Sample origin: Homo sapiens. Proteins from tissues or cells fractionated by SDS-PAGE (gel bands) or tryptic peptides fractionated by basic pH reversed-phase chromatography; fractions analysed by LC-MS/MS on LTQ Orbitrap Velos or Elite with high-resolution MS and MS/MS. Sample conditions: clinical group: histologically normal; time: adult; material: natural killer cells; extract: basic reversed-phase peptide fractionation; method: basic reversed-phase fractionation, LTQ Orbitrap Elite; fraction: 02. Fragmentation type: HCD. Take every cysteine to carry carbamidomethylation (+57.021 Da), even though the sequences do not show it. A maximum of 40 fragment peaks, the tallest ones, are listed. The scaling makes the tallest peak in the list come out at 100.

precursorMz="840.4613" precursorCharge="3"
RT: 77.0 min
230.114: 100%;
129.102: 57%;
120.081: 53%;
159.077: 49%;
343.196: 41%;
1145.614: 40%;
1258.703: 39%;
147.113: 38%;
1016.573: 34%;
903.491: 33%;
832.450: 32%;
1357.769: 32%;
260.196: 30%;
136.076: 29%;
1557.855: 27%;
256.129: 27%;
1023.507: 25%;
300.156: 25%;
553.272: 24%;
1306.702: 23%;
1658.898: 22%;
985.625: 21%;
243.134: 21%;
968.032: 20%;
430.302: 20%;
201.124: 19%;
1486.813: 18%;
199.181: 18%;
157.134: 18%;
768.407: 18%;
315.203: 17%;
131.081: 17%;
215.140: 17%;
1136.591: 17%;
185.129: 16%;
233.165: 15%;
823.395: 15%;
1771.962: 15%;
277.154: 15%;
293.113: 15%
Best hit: SAAILEYLTAEVLELAGNASKDLK
Certainty: 99%
PTMs: none
Calculated mass: 2518.3530 Da
Explained intensity: 72%
Bonds covered: 15 of 23
Measured neutral mass: 2518.362 Da
Order not fixed by the main ion series: S1-A2, L5-E6, Y7-L8, G17-D22
Fragment ions:
ion	m/z
b3	230.114
y1-H2O	129.102
b2	159.077
b4	343.196
y11	1145.614
y12	1258.703
y1	147.113
y10	1016.573
y9	903.491
y8	832.450
y13	1357.769
y2	260.196
imm. Y	136.076
y15	1557.855
int(AEV)	300.156
y16	1658.898
int(LE)	243.134
y18^2	968.032
y14	1486.813
int(AI-CO)	157.134
a4	315.203
a2	131.081
int(LT)	215.140
int(AI)	185.129
int(YL)	277.154
int(EY)	293.113